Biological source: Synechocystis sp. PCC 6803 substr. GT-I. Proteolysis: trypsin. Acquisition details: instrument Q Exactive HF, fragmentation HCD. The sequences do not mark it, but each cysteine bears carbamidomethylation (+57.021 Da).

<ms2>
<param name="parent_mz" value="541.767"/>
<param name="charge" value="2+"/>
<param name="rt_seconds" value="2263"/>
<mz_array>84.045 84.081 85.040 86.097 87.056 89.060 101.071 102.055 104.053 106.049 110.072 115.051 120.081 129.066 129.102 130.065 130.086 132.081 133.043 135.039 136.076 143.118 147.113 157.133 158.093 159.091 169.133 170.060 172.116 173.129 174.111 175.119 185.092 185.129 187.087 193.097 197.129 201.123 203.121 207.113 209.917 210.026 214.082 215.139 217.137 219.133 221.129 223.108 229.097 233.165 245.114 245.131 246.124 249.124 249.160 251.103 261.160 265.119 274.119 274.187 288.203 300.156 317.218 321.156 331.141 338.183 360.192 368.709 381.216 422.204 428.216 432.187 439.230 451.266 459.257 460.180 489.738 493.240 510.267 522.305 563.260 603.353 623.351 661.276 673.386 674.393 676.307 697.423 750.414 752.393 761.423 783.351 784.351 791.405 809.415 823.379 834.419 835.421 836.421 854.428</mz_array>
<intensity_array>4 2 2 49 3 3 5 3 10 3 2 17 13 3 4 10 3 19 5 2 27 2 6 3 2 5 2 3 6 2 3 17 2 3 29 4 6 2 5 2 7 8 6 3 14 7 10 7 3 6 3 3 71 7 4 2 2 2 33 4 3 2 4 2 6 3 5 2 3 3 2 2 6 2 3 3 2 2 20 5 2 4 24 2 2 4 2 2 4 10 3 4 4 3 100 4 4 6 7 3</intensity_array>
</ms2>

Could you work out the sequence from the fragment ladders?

Neutral precursor mass: 1081.519 Da, from m/z 541.767 at charge 2+.

Beginning at water plus a proton (19.018), read the y ions from the C-terminus:
y1 175.119: +156.101 = R
y2 338.183: +163.064 = Y
y3 439.230: +101.047 = T
y4 510.267: +71.037 = A
y5 623.351: +113.084 = L/I
y6 752.393: +129.042 = E
y7 809.415: +57.022 = G
Gap between the last y ion and the whole peptide (MH+): 273.11 = maybe C(+57.02) + L/I, or S + W; order not shown

Starting from a proton (1.007), the b series reads from the N-terminus:
b2 274.119: +273.112 = maybe C(+57.02) + L/I, or S + W; order not shown
b3 331.141: +57.022 = G
b4 460.180: +129.039 = E

So far the sequence reads <273.112>GELATYR, with masses in place of the unread parts. L is written for L/I.

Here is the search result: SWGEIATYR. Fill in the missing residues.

273.112 Da is SW, whose residues add up to 273.111.
Its calculated mass is 1081.519 Da, and the precursor gives 1081.519.

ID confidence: 99%
Matched peaks: 175.119 [y1]; 338.183 [y2]; 439.230 [y3]; 510.267 [y4]; 623.351 [y5]; 752.393 [y6]; 809.415 [y7]; 274.119 [b2]; 331.141 [b3]; 460.180 [b4]; 158.093 [y1-NH3]; 321.156 [y2-NH3]; 422.204 [y3-NH3]; 493.240 [y4-NH3]; 791.405 [y7-H2O]; 489.738 [y8-NH3^2+]; 246.124 [a2]; 432.187 [a4]; 157.133 [internal-IA-CO]; 185.129 [internal-IA]; 265.119 [internal-TY]; 300.156 [internal-GEI]; 84.045 [immonium E-H2O]; 86.097 [immonium L/I]; 102.055 [immonium E]; 136.076 [immonium Y]; 159.091 [immonium W]